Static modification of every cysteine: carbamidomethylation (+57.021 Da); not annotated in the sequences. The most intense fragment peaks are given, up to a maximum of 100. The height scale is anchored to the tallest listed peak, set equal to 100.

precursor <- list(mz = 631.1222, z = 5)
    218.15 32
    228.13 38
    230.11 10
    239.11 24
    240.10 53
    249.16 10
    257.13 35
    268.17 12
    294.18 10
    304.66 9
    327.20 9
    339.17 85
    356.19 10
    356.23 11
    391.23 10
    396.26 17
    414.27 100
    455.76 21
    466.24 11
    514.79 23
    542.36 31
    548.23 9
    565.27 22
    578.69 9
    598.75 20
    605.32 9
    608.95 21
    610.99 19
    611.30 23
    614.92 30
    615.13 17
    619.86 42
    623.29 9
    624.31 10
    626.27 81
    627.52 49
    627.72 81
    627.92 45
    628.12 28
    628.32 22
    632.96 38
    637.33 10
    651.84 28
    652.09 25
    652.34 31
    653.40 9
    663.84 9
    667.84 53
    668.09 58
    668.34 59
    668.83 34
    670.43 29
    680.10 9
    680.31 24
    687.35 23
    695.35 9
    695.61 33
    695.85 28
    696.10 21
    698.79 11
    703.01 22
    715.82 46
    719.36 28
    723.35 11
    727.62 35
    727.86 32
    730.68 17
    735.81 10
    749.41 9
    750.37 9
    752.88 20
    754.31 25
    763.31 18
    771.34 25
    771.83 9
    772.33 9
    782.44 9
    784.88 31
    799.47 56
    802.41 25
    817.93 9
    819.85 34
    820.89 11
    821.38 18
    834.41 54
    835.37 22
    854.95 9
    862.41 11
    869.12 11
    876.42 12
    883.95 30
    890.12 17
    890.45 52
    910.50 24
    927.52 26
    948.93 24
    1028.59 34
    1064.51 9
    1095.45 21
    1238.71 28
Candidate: QVQQPVM[Oxidation]DRYQQHGMAPLTQEQKPVAK
Reliability: moderate
Competing matches: QVQQPVMDRYQQHGM[Oxidation]APLTQEQKPVAK (very weak)
The peaks do not settle the modification site.
Precursor neutral mass: 3150.575 Da
Ions assigned for the leading candidate:
y2 218.15
b2 228.13
int(PVA) 268.17
y6-NH3(2+) 327.20
b3-NH3 339.17
b3 356.19
y7-H2O(2+) 391.23
y4-H2O 396.26
y4 414.27
y8-NH3(2+) 455.76
b4-H2O 466.24
y9(2+) 514.79
y5 542.36
y11(2+) 619.86
p-H2O(5+) 627.52
p-NH3(5+) 627.72
p-NH3(5+) M+1 627.92
p-NH3(5+) M+2 628.12
p-NH3(5+) M+3 628.32
y6-NH3 653.40
y6 670.43
y14(2+) 749.41
b12-H2O(2+) 750.37
y7-NH3 782.44
y7 799.47
y15(2+) 817.93
y23(3+) 890.12
y23(3+) M+1 890.45
y8-NH3 910.50
y8 927.52
b16-NH3(2+) 948.93
y9 1028.59
y11 1238.71

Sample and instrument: Cleavage enzyme: trypsin. MS2 spectra: HCD, acquired on Q Exactive.